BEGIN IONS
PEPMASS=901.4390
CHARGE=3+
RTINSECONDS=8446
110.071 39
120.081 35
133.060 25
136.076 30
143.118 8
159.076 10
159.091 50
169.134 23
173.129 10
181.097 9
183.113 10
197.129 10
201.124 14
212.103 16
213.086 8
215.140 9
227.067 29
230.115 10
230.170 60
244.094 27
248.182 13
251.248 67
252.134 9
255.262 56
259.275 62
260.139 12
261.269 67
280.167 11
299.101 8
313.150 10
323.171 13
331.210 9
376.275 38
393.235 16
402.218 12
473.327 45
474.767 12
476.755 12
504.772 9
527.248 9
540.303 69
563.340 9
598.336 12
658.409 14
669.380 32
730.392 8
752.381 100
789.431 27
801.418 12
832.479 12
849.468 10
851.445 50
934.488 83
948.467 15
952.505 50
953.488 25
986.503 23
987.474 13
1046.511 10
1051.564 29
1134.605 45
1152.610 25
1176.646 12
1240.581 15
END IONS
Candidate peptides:
* [+229.1629]-YFPDVTVTWEVDGTTQTTGIEN - 90%
Modifications: a TMT 6/10/11-plex tag on the N-terminus; Formula: C118[13C]4H181N26[15N]O42; Theoretical neutral mass: 2701.2962 Da; Error: -0.4 ppm; Matched intensity: 43%; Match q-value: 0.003; Order not shown by the fragments: P3-D4, W9-E21
Explained peaks: {"imm F": 120.081, "y1": 133.060, "imm Y": 136.076, "imm W": 159.091, "whole tag": 230.170, "y2-H2O": 244.094, "b1": 393.235, "b2": 540.303, "b4": 752.381, "b5": 851.445, "b6-H2O": 934.488, "b6": 952.505, "b7": 1051.564, "b8-H2O": 1134.605, "b8": 1152.610}

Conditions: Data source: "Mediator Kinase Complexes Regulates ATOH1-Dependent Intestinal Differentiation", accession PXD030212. Sample from Mus musculus. Protein digestion was performed with trypsin. The peptides were measured on Orbitrap Exploris 480.